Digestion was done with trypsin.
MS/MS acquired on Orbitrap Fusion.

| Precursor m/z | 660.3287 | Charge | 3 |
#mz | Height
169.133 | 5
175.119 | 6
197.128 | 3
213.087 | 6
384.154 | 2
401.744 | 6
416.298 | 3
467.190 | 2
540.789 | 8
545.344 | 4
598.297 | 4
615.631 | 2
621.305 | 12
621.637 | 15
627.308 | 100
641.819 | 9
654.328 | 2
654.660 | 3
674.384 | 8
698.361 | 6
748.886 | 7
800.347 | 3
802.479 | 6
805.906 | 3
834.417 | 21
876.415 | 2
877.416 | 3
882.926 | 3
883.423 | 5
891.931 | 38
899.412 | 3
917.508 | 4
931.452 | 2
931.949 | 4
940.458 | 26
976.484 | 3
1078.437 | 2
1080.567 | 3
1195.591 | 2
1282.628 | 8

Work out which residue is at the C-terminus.
Arginine, i.e. R.

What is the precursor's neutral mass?
1977.964 Da, found by subtracting 1.00728 from the m/z and multiplying the difference by 3.

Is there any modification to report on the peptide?
The answer is no.

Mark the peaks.
175.119 = y1+ +R, 416.298 = y3+ +IK, 545.344 = y4+ +E, 674.384 = y5+ +E, 802.479 = y6+ +K, 401.744 = y6++, 917.508 = y7+ +D, 1080.567 = y8+ +Y, 540.789 = y8++, 1195.591 = y9+ +D, 598.297 = y9++, 1282.628 = y10+ +S, 641.819 = y10++, 698.361 = y11++ +I, 748.886 = y12++ +T, 805.906 = y13++ +N, 834.417 = y14++ +G, 891.931 = y15++ +D, 940.458 = y16++ +P, 627.308 = y16+++, 197.128 = b2+ +VP, 899.412 = b9+, 882.926 = y15-H2O++, 883.423 = y15-NH3++, 931.452 = y16-H2O++, 931.949 = y16-NH3++, 169.133 = a2+, 654.328 = p-H2O+++, 654.660 = p-NH3+++, 213.087 = int(PD), 384.154 = int(PDGN)

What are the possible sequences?
VPDGNTISDYDKEEIKR
Certainty: 0.99
Lower-ranked matches: none